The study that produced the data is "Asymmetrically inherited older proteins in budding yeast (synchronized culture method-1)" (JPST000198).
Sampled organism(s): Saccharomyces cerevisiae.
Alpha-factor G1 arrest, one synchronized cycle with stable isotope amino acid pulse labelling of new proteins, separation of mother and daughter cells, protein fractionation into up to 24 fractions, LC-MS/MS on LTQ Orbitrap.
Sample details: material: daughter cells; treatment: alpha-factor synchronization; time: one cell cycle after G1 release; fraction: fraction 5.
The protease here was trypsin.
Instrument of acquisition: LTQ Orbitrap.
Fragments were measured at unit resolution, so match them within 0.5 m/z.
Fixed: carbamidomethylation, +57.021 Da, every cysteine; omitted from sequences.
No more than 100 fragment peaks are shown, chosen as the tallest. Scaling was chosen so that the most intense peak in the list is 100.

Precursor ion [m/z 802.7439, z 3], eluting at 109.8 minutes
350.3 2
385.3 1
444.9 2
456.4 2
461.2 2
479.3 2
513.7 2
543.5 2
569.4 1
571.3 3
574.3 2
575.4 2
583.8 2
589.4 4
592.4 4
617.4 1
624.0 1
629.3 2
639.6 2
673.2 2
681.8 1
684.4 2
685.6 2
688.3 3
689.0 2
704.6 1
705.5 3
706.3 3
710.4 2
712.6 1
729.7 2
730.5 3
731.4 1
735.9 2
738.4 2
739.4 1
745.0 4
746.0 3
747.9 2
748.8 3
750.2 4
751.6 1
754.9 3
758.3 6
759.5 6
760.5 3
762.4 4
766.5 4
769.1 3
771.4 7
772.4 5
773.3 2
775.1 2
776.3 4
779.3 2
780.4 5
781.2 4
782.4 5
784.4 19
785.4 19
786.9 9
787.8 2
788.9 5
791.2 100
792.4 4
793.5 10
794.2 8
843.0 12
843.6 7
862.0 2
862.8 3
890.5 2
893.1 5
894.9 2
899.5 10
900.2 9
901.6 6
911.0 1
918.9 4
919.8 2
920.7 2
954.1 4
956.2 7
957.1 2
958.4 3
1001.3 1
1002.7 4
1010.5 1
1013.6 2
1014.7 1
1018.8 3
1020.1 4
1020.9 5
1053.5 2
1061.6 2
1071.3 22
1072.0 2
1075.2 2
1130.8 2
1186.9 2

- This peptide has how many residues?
  21 residues long.

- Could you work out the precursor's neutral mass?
  Mass (neutral) 2405.210 Da, computed as (m/z − 1.00728) × 3.

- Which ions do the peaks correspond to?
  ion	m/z
y7	771.4
y9 +LE	1013.6
y15++	843.0
y16++ +L	899.5
b7	793.5
y19++ or b19-H2O++	1071.3
y9 isotope	1014.7

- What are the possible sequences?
    QHTELLADELNELETTLAHTK, probability 99%

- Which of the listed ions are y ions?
  y7, y9, y15 and y16.